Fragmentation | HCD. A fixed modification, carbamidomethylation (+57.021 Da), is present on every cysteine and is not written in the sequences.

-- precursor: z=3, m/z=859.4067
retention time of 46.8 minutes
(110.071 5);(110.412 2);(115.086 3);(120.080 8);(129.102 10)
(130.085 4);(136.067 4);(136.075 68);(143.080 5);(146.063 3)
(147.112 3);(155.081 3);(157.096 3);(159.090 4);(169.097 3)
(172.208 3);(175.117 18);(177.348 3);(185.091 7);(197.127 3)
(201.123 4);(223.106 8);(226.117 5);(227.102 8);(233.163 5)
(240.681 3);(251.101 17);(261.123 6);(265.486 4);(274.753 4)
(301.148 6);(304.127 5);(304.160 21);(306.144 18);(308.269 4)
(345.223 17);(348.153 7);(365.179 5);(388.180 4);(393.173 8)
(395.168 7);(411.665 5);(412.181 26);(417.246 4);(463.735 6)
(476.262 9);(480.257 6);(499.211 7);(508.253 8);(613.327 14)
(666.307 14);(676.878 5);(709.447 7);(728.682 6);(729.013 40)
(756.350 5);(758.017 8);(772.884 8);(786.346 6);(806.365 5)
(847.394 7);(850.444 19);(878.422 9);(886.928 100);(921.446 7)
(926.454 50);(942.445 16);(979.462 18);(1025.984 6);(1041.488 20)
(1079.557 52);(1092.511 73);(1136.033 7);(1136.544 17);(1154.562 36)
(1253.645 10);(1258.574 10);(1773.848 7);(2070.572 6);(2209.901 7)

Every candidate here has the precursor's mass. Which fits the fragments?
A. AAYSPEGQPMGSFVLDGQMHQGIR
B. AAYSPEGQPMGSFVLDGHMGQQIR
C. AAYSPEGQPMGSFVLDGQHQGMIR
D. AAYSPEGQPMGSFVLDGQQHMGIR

Answer: D, AAYSPEGQPMGSFVLDGQQHMGIR. Count of matched b and y ions: 15 for A, 14 for B, 15 for C and 17 for D.

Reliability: highly likely, 90%
Assigned peaks: 110.071: imm H, 115.086: a2, 120.080: imm F, 136.075: imm Y, 143.080: b2, 157.096: internal-SP-CO, 175.117: y1, 185.091: internal-SP, 223.106: internal-YS-CO, 226.117: internal-QP, 227.102: internal-PE, 251.101: internal-YS, 306.144: b3, 345.223: y3, 348.153: internal-YSP, 365.179: a4, 393.173: b4, 412.181: internal-PEGQ, 463.735: y8++, 476.262: y4, 613.327: y5, 772.884: y14++, 786.346: b8-H2O, 878.422: y16-NH3++, 886.928: y16++, 926.454: y8, 942.445: y17-NH3++, 979.462: y18++, 1041.488: y9, 1092.511: y20++, 1136.033: y21++, 1136.544: y10-H2O, 1154.562: y10, 1253.645: y11